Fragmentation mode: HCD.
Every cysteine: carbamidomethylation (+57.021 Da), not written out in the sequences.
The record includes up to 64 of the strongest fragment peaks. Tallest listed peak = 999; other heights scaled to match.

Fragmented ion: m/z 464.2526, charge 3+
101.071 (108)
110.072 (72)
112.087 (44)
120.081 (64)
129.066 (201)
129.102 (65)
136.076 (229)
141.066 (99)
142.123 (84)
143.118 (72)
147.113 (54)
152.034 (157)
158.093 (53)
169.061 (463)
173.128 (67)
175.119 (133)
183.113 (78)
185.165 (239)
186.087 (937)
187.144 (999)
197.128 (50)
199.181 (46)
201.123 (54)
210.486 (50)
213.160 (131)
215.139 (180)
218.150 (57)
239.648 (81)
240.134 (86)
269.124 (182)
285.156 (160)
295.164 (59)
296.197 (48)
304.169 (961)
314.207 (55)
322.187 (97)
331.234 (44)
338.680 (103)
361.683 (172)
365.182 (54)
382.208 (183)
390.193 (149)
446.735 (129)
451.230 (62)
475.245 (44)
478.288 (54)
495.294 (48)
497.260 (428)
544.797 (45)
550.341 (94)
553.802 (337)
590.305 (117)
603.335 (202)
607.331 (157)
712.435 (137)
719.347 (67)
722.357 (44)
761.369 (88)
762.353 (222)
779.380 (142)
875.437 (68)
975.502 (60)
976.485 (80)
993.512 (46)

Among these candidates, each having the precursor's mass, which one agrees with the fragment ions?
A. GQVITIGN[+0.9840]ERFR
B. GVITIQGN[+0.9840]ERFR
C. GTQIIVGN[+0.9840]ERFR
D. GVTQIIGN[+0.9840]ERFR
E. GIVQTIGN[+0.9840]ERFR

Result: A, GQVITIGN[+0.9840]ERFR. How many b and y ions does each candidate match? 17 for A, 10 for B, 10 for C, 11 for D and 13 for E.

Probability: 99%
Peak identities:
187.14: IT-CO internal
304.17: y4++
186.09: b2
169.06: b2-NH3
497.26: y8++
553.80: y9++
185.17: VI-CO internal
762.35: y6-NH3
603.34: y10++
215.14: IT internal
361.68: y5++
285.16: b3
607.33: y4
390.19: y6++
779.38: y6
175.12: y1
213.16: VI internal
446.74: y7++
590.31: y4-NH3
101.07: Imm-Q
322.19: y2
761.37: y6-H2O
239.65: y3++
976.49: y8-NH3
875.44: y7-NH3
120.08: Imm-F
975.50: y8-H2O
295.16: y4-H2O++
314.21: VIT internal
478.29: y3
158.09: a2
197.13: IT-H2O internal
296.20: VIT-H2O internal
993.51: y8
544.80: y9-H2O++
112.09: Imm-R-NH3
722.36: y5